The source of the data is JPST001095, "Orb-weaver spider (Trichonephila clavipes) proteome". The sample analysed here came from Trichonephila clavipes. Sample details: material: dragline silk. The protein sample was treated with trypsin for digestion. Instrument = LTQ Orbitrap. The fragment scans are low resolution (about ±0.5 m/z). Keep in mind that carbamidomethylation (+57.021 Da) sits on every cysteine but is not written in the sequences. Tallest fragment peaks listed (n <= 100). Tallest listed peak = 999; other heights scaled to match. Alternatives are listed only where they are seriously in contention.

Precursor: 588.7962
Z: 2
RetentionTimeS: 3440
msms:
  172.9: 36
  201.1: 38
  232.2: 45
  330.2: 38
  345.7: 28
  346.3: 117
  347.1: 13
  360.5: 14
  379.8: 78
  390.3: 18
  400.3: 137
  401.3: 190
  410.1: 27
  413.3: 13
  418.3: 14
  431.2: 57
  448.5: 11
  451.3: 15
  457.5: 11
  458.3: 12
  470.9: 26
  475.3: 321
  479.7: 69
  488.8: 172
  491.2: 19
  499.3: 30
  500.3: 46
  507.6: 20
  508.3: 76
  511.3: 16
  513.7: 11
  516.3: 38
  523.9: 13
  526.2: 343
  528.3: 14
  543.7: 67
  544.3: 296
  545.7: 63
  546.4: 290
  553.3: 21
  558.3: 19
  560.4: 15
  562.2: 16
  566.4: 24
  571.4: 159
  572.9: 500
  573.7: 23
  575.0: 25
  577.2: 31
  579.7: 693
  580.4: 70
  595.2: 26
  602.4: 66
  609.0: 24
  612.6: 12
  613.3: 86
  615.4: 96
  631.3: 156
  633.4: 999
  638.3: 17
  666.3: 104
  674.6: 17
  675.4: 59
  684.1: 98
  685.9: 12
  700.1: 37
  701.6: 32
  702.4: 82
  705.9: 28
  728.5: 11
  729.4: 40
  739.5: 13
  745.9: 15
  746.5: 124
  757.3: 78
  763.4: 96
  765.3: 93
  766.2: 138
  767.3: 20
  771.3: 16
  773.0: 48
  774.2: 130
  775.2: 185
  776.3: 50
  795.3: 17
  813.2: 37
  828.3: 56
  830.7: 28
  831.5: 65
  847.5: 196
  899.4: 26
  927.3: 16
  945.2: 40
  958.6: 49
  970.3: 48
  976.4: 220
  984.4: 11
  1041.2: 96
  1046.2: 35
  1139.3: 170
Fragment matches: y2 +GR = 232.2, y3 +N = 346.3, y4 +E = 475.3, y5 +A = 546.4, y6 +S = 633.4, y7 +L = 746.5, y8 +T = 847.5, y9 +E = 976.4, y9^2+ = 488.8, b2 +SI = 201.1, b3 +E = 330.2, b4 +T = 431.2, b5 +L = 544.3, b6 +S = 631.3, b7 +A = 702.4, b8 +E = 831.5, y6-H2O = 615.4, y7-NH3 = 729.4, y9-H2O = 958.6, b5-H2O = 526.2, b6-H2O = 613.3, p-H2O^2+ = 579.7
ID: SIETLSAENGR - confident, 99%
PTMs: none | Error: -0.3 ppm | Intensity explained: 53% | Bond coverage: 8 of 10 | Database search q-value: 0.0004 | Protein's organism: Trichonephila clavipes | Stretches of unproven order: S1-I2, G10-R11